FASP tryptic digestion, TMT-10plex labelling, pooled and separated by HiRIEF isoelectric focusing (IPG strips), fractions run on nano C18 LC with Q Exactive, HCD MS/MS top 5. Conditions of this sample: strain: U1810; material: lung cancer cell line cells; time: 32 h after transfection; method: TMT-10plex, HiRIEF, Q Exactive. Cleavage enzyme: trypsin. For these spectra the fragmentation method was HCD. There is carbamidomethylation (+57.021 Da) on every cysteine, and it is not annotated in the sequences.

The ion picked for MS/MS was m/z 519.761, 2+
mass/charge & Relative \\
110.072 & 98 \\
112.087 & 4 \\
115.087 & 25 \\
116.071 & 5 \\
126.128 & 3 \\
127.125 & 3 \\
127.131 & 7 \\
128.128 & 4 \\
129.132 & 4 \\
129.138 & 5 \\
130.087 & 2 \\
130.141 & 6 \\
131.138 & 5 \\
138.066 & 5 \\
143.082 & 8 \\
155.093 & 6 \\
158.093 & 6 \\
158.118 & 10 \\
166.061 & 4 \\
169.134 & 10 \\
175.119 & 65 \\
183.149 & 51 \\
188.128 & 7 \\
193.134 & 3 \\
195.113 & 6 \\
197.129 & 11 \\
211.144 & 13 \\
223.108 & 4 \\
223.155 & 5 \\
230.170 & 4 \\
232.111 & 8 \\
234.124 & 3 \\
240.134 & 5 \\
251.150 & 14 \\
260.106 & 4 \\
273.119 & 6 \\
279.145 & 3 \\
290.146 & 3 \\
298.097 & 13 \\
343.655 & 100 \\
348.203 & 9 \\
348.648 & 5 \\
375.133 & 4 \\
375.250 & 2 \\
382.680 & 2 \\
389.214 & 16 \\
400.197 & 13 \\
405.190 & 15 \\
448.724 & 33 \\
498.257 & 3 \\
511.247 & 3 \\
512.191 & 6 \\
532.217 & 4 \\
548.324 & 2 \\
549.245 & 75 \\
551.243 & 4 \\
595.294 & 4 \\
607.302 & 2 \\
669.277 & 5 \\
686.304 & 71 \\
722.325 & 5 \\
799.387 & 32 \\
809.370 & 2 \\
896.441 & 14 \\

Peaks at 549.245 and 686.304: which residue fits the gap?
The peaks are 137.059 apart, matching histidine (H) with residue mass 137.059.

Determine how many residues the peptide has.
It contains 8 residues.

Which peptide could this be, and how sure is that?
[Carbamyl]-VPLHCVDR (0.99)

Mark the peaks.
- 175.119: y1
- 290.146: y2
- 389.214: y3
- 549.245: y4
- 686.304: y5
- 343.655: y5^2+
- 799.387: y6
- 400.197: y6^2+
- 896.441: y7
- 448.724: y7^2+
- 143.082: b1
- 240.134: b2
- 158.093: y1-17
- 273.119: y2-17
- 532.217: y4-17
- 669.277: y5-17
- 115.087: a1
- 511.247: p-17^2+
- 183.149: internal PL-28
- 211.144: internal PL
- 223.155: internal LH-28
- 232.111: internal CV-28
- 251.150: internal LH
- 260.106: internal CV
- 298.097: internal HC
- 348.203: internal PLH
- 375.133: internal CVD
- 512.191: internal HCVD
- 607.302: internal PLHCV
- 722.325: internal PLHCVD
- 110.072: imm. H
- 112.087: imm. R-17

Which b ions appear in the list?
b1 and b2.